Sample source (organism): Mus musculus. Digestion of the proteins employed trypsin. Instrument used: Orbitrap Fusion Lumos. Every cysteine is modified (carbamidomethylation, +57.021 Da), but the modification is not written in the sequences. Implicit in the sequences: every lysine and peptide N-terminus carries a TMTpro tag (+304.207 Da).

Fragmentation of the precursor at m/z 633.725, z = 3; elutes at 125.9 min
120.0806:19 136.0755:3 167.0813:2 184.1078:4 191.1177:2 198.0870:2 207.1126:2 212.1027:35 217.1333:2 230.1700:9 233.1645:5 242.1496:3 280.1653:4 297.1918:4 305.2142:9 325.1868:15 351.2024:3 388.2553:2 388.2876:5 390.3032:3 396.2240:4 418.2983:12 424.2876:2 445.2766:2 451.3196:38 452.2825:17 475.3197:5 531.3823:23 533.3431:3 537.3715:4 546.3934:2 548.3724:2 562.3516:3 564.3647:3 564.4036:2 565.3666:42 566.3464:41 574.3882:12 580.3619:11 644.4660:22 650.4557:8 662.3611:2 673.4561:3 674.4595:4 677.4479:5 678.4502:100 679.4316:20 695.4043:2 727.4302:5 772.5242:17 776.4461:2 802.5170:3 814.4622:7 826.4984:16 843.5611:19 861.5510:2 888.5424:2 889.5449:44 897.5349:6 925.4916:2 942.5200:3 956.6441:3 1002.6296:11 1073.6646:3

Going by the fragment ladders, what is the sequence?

Converting the precursor at m/z 633.725 (3+) to neutral mass gives 1898.153 Da.

y-ion ladder, read starting at the C-terminus, from H2O plus a proton (19.018):
y1 451.3196: +432.3018 = K(+304.21)
y2 566.3464: +115.0268 = D
y3 679.4316: +113.0852 = L/I
y4 826.4984: +147.0668 = F
y5 897.5349: +71.0365 = A
From the final y ion to the whole peptide (MH+): 1001.63 = a gap, left open

b ladder, starting at 1.007 for a proton, read from the N-terminus:
b1 452.2825: +451.2752 = F with the terminal +304.21
b2 565.3666: +113.0841 = L/I
b3 678.4502: +113.0836 = L/I
b5 889.5449: +211.0947 = a gap consistent with N + P
b6 1002.6296: +113.0847 = L/I
b7 1073.6646: +71.0350 = A

Sequence with mass gaps: FLL<gap 211.0947>LAFLDK. Mass does not tell L from I, so L stands for either.

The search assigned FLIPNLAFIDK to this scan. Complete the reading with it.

The gap of 211.0947 is PN, calculated 211.096.
Peptide mass: 1898.153 Da (calculated).

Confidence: 99%
Peak labels: y1 at 451.3196 | y2 at 566.3464 | y3 at 679.4316 | y4 at 826.4984 | y5 at 897.5349 | b1 at 452.2825 | b2 at 565.3666 | b3 at 678.4502 | b5 at 889.5449 | b6 at 1002.6296 | b7 at 1073.6646 | a1 at 424.2876 | a2 at 537.3715 | a3 at 650.4557 | a5 at 861.5510 | PN-CO internal at 184.1078 | PN internal at 212.1027 | IPN internal at 325.1868 | PNLA internal at 396.2240 | immonium F at 120.0806 | whole tag at 305.2142